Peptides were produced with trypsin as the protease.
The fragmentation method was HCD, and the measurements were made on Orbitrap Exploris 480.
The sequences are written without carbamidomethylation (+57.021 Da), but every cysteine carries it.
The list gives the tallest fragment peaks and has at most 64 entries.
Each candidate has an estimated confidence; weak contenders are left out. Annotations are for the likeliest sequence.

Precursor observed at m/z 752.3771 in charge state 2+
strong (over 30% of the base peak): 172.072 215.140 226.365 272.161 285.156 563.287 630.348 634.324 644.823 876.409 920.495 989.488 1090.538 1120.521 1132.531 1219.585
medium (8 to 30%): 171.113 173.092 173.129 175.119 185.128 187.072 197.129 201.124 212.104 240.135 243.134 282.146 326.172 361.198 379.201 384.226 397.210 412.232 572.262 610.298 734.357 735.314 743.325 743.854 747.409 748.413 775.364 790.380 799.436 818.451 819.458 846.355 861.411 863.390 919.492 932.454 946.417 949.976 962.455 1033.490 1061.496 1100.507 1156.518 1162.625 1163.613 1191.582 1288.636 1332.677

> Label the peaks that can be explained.
* 172.072 = b1
* 285.156 = b2
* 384.226 = b3
* 412.232 = y3
* 572.262 = y4
* 610.298 = y10 2+
* 743.854 = precursor-NH3 2+
* 846.355 = y6-NH3
* 863.390 = y6
* 962.455 = y7
* 1033.490 = y8
* 1120.521 = y9
* 1219.585 = y10
* 1332.677 = y11

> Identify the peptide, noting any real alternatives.
[Carbamyl]-QIVSAVQYCHQK
ID confidence: probable

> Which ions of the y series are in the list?
y3, y4, y6, y7, y8, y9, y10 and y11.

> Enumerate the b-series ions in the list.
b1, b2 and b3.